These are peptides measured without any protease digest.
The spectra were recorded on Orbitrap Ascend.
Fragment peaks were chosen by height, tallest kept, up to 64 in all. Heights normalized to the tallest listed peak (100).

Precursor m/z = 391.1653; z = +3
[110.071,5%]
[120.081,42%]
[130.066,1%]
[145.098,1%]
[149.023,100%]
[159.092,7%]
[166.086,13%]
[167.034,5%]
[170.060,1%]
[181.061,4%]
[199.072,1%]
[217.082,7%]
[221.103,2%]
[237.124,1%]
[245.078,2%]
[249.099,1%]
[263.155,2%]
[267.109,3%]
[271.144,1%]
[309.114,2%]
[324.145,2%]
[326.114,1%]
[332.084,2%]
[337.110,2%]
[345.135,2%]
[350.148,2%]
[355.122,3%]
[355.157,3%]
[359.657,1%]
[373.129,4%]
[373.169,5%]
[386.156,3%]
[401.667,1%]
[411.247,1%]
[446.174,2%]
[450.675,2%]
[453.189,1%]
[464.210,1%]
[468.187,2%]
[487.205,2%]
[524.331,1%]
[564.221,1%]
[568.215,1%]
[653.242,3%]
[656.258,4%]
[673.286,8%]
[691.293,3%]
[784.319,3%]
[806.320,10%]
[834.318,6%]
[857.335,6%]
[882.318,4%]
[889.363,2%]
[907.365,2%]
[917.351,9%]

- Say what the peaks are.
  166.086 y1 +F
237.124 y2 +A
464.210 y7(2+)
245.078 b2 +DE
568.215 b4 +WH
834.318 b6 +EH
468.187 b7(2+) +T
917.351 b7-H2O
217.082 a2
806.320 a6
453.189 internal EWH
110.071 immonium H
120.081 immonium F
159.092 immonium W

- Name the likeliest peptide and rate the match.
  1. DEWHEHTAF (almost certain)

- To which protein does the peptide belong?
  Cap-specific mRNA (nucleoside-2'-O-)-methyltransferase 2 (CMTR2, Q8IYT2), residues 83 to 91.

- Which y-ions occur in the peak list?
  y1, y2 and y7.

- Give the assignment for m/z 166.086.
  The peak at m/z 166.086 comes from y1, that is, the last residue (F), charge 1+.

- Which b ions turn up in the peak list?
  b2, b4, b6 and b7.